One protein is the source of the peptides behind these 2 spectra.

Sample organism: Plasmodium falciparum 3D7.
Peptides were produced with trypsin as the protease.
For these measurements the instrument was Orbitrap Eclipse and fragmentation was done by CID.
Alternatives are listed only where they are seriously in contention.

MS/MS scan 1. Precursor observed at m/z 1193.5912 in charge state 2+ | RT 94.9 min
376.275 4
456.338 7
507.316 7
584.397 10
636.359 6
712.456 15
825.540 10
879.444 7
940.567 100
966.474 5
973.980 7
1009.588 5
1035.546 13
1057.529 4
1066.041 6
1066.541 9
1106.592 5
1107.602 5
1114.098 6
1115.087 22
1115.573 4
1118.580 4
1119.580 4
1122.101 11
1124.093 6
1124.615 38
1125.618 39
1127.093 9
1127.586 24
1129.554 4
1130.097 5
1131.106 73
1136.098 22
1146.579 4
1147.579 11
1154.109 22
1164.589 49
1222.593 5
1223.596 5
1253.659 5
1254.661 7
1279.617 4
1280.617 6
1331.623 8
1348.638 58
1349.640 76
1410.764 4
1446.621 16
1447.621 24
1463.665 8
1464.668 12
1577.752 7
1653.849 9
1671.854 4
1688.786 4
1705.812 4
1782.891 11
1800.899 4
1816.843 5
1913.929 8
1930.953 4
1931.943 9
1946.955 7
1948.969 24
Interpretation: [TMT6plex]-LLQQIDS[Phospho]DERNEEMK[TMT6plex] (confident, 99%)
Assignments:
376.275 4 y1+
456.338 7 b2+
507.316 7 y2+
584.397 10 b3+
636.359 6 y3+
712.456 15 b4+
825.540 10 b5+
879.444 7 y5+
940.567 100 b6+
966.474 5 unknown
973.980 7 unknown
1009.588 5 b7-H3PO4+
1035.546 13 y6+
1057.529 4 unknown
1066.041 6 unknown
1066.541 9 unknown
1106.592 5 unknown
1107.602 5 unknown
1114.098 6 unknown
1115.087 22 unknown
1115.573 4 unknown
1118.580 4 unknown
1119.580 4 unknown
1122.101 11 unknown
1124.093 6 unknown
1124.615 38 b8-H3PO4+
1125.618 39 b8-H3PO4+ isotope
1127.093 9 unknown
1127.586 24 unknown
1129.554 4 unknown
1130.097 5 unknown
1131.106 73 unknown
1136.098 22 unknown
1146.579 4 y7-H2O+
1147.579 11 unknown
1154.109 22 unknown
1164.589 49 y7+
1222.593 5 b8+
1223.596 5 b8+ isotope
1253.659 5 b9-H3PO4+
1254.661 7 b9-H3PO4+ isotope
1279.617 4 y8+
1280.617 6 y8+ isotope
1331.623 8 unknown
1348.638 58 y9-H3PO4+
1349.640 76 y9-H3PO4+ isotope
1410.764 4 unknown
1446.621 16 y9+
1447.621 24 y9+ isotope
1463.665 8 y10-H3PO4+
1464.668 12 y10-H3PO4+ isotope
1577.752 7 unknown
1653.849 9 unknown
1671.854 4 unknown
1688.786 4 unknown
1705.812 4 unknown
1782.891 11 unknown
1800.899 4 unknown
1816.843 5 unknown
1913.929 8 unknown
1930.953 4 unknown
1931.943 9 unknown
1946.955 7 unknown
1948.969 24 unknown

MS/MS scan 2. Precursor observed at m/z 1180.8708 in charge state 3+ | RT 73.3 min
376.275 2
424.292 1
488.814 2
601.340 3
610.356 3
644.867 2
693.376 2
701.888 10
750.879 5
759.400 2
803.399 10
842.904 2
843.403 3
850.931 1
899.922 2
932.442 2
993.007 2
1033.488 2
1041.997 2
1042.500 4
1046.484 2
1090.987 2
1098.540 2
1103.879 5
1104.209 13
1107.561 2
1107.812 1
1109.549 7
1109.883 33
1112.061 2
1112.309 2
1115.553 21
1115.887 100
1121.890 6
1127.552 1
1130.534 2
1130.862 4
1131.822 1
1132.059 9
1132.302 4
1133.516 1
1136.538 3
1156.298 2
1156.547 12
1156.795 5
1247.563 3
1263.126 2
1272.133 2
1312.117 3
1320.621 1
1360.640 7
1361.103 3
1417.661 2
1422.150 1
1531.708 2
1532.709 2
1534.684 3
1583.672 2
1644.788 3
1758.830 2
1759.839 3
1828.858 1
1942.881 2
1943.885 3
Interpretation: [TMT6plex]-EIESDENSNIGNINS[Phospho]DNS[Phospho]NEENK[TMT6plex]K[TMT6plex] (confident, 99%)
Assignments:
376.275 2 y1+
424.292 1 y3++
488.814 2 y4++
601.340 3 b3+
610.356 3 y6++
644.867 2 y7-H3PO4++
693.376 2 unknown
701.888 10 y8-H3PO4++
750.879 5 y8++
759.400 2 y9-H3PO4++
803.399 10 b5+
842.904 2 y10-H3PO4++
843.403 3 y10-H3PO4++ isotope
850.931 1 unknown
899.922 2 y11-H3PO4++
932.442 2 b6+
993.007 2 unknown
1033.488 2 unknown
1041.997 2 y14-H3PO4++
1042.500 4 y14-H3PO4++ isotope
1046.484 2 b7+
1090.987 2 y14++
1098.540 2 y15-H3PO4++
1103.879 5 unknown
1104.209 13 unknown
1107.561 2 unknown
1107.812 1 unknown
1109.549 7 unknown
1109.883 33 unknown
1112.061 2 unknown
1112.309 2 unknown
1115.553 21 unknown
1115.887 100 unknown
1121.890 6 unknown
1127.552 1 unknown
1130.534 2 unknown
1130.862 4 unknown
1131.822 1 unknown
1132.059 9 unknown
1132.302 4 unknown
1133.516 1 b8+
1136.538 3 unknown
1156.298 2 unknown
1156.547 12 unknown
1156.795 5 unknown
1247.563 3 b9+
1263.126 2 unknown
1272.133 2 unknown
1312.117 3 unknown
1320.621 1 y19-H3PO4++
1360.640 7 b10+
1361.103 3 y19-NH3++
1417.661 2 b11+
1422.150 1 unknown
1531.708 2 b12+
1532.709 2 b12+ isotope
1534.684 3 unknown
1583.672 2 unknown
1644.788 3 b13+
1758.830 2 b14+
1759.839 3 b14+ isotope
1828.858 1 unknown
1942.881 2 b16-H3PO4+
1943.885 3 b16-H3PO4+ isotope

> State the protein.
Ribosome quality control complex subunit 2 (PF3D7_1202600, A0A144A0J9).